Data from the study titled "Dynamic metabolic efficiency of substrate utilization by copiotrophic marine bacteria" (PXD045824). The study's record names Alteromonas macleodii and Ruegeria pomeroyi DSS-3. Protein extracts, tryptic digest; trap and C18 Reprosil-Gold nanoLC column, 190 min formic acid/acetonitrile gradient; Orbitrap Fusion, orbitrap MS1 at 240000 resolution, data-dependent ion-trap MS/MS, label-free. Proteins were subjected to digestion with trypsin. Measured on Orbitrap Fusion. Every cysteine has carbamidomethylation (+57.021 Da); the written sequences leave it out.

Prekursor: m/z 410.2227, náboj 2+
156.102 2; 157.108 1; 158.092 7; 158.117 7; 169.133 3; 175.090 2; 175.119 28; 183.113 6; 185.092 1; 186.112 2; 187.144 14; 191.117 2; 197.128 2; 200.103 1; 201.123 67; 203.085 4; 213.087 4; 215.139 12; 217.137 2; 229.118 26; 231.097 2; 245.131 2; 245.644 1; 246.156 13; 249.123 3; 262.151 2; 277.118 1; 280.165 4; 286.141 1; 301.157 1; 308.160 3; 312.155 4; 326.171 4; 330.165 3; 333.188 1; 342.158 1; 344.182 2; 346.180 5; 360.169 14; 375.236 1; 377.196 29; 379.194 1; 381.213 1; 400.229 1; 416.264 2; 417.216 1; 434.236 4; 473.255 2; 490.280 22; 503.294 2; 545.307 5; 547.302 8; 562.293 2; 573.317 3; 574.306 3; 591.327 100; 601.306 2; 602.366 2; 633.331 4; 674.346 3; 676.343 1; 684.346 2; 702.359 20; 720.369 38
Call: VETLMAR 99%
Molecular formula: C34H62N10O11S
Calculated monoisotopic mass: 818.4320 Da
Precursor mass error: -1.4 ppm
Share of listed intensity explained: 84%
Cleavages seen: 6 of 6
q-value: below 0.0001
Organism: Ruegeria pomeroyi
Residues the ladder does not order: none
Peak annotations:
157.108  y1-H2O
158.092  y1-NH3
175.090  int MA-CO
175.119  y1
187.144  int TL-CO
197.128  int TL-H2O
201.123  a2
203.085  int MA
213.087  int ET-H2O
215.139  int TL
217.137  int LM-CO
229.118  b2
231.097  int ET
245.131  int LM
245.644  y4^2
246.156  y2
312.155  b3-H2O
326.171  int ETL-H2O
330.165  b3
344.182  int ETL
346.180  int TLM
360.169  y3-NH3
377.196  y3
417.216  int TLMA
473.255  y4-NH3
490.280  y4
573.317  y5-H2O
574.306  y5-NH3
591.327  y5
702.359  y6-H2O
720.369  y6